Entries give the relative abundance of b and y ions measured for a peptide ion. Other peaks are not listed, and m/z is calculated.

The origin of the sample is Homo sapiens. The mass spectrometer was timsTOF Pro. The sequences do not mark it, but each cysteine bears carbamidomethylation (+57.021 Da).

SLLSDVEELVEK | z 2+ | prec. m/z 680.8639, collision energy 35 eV
375.2238 100 y3
488.3079 73 y4
615.3348 28 b6
617.3505 98 y5
746.3931 67 y6
845.4615 85 y7
960.4884 41 y8
986.5041 40 b9
1047.5204 47 y9
1085.5725 33 b10
1160.6045 72 y10

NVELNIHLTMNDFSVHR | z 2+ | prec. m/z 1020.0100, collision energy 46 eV
343.1612 100 b3
498.2783 54 y4
570.2882 14 b5
683.3723 37 b6
760.3737 23 y6
820.4312 61 b7
874.4166 33 y7
933.5153 19 b8
1005.4571 53 y8
1106.5048 75 y9
1219.5889 47 y10
1356.6477 31 y11
1469.7318 51 y12

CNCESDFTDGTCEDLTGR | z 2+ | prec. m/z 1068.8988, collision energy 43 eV
435.1115 95 b3
564.1541 98 b4
651.1861 100 b5
690.3417 80 y6
766.2131 62 b6
850.3723 74 y7
1008.4415 78 y9
1014.3292 83 b8
1123.4684 53 y10
1129.3561 61 b9
1186.3776 65 b10
1224.5161 78 y11

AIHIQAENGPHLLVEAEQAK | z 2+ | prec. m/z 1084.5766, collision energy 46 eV
322.1874 100 b3
546.2882 53 y5
634.3671 58 b6
675.3308 57 y6
887.4833 46 y8
934.4741 46 b9
1000.5673 48 y9
1168.5858 20 b11
1234.6790 31 y11

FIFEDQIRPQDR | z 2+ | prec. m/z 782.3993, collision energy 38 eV
261.1598 46 b2
515.2573 87 y4
652.2977 100 b5
780.3563 73 b6
784.4424 78 y6
1049.5415 80 b8
1389.6797 38 b11

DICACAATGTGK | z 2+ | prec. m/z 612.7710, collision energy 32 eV
389.1489 81 b3
460.1860 79 b4
463.2511 67 y5
534.2882 69 y6
605.3253 80 y7
765.3560 100 y8
836.3931 54 y9
996.4237 8 y10